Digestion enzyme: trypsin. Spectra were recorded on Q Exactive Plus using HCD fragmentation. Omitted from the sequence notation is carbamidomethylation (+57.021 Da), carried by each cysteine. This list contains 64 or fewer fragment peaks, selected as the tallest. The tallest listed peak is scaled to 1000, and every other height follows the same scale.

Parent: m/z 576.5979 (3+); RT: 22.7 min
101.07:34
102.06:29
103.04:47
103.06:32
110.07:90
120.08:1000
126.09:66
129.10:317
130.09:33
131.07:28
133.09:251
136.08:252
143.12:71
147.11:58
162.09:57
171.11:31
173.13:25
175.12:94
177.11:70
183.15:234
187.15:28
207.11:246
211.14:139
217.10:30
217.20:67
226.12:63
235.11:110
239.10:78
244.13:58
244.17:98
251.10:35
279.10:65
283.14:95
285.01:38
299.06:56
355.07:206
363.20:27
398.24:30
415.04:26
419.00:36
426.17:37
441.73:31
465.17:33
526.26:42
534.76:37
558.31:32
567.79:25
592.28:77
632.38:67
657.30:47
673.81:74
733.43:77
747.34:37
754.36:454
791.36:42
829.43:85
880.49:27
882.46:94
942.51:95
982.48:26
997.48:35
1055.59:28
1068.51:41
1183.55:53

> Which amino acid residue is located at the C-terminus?
R, arginine.

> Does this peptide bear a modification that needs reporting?
None to report.

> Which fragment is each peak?
175.12  y1
363.20  y3
526.26  y4
657.30  y5
754.36  y6
882.46  y7
441.73  y7^2
997.48  y8
1068.51  y9
534.76  y9^2
1183.55  y10
592.28  y10^2
673.81  y11^2
747.34  y12^2
235.11  b2
217.10  b2-18
207.11  a2
244.13  int. DK
251.10  int. YD-28
279.10  int. YD
426.17  int. FYD
465.17  int. YDAD
120.08  Imm-F
136.08  Imm-Y

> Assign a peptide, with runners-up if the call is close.
FSFYDADKPMYTSR, secure, 99%

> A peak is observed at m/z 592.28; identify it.
Ion: y10^2. m/z: 592.28. Corresponds to the last 10 residues (DADKPMYTSR), charge 2+.